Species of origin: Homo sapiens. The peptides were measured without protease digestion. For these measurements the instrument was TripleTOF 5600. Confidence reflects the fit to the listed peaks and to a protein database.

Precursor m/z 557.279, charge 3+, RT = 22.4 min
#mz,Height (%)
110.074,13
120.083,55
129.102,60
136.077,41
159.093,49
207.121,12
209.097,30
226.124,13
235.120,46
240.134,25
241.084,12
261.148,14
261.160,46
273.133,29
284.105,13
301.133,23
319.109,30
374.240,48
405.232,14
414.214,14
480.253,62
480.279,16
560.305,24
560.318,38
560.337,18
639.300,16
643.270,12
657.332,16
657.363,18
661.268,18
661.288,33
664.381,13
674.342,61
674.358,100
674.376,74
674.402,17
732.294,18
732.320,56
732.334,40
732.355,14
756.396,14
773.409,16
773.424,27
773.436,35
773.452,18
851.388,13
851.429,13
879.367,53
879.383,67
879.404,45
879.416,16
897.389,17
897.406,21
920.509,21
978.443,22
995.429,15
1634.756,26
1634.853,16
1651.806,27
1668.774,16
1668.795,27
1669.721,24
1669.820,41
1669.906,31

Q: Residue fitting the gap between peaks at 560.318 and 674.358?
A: The distance between the peaks is 114.040, which fits the residue mass of asparagine (N), 114.043.

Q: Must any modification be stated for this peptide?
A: Nope.

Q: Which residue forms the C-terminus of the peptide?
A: Residue: lysine (K).

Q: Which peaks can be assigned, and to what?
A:
ion	m/z
y(2) +NK	261.160
y(3) +I	374.240
y(4) +W	560.318
y(5) +N	674.358
y(6) +V	773.436
y(7) +F	920.509
b(7)	897.406
y(1)-H2O	129.102
y(5)-NH3	657.332
y(6)-NH3	756.396
b(2)-H2O	241.084
b(5)-H2O	661.288
b(6)-H2O	732.320
b(7)-H2O	879.383
b(8)-H2O	978.443
int(NWI)	414.214
imm F	120.083
imm Y	136.077
imm W	159.093

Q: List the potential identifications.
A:
1. EEEKYAFVNWINK (0.99)

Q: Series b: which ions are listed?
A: b7.

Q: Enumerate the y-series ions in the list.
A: y2, y3, y4, y5, y6 and y7.